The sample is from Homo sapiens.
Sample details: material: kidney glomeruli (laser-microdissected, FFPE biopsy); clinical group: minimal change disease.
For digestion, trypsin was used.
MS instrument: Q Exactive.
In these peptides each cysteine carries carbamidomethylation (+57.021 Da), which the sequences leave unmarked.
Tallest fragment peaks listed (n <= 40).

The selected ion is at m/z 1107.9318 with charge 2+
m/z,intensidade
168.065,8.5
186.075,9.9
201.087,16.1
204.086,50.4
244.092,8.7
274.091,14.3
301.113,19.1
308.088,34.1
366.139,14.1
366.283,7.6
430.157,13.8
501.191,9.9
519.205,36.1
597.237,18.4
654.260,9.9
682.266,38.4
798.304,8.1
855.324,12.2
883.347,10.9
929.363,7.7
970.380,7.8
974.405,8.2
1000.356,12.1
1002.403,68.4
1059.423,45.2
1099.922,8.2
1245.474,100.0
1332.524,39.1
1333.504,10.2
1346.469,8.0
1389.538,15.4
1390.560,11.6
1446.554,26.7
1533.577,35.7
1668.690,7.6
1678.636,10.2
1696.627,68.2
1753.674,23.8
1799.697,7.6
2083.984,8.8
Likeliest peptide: GGSGGSHGGGSGFGGESGGSYGGGEEA
Posterior probability: 0.99
Mods: none | Elemental formula: C87H123N29O40 | Matched intensity: 73% | Organism: Homo sapiens | Neutral mass: 2213.849 Da | Stretches of unproven order: G1-G8, G10-S11, G15-E16, G23-A27
Peak assignments: {"y2-H2O": 201.087, "int(GGE)": 244.092, "int(GGGE)": 301.113, "y6-H2O": 501.191, "y6": 519.205, "b8": 597.237, "b9": 654.260, "y7": 682.266, "b11": 798.304, "b12": 855.324, "y10": 883.347, "y11": 970.380, "a13": 974.405, "b13": 1002.403, "b14": 1059.423, "b16": 1245.474, "b17": 1332.524, "b18": 1389.538, "b19": 1446.554, "b20": 1533.577, "b21-H2O": 1678.636, "b21": 1696.627, "b22": 1753.674}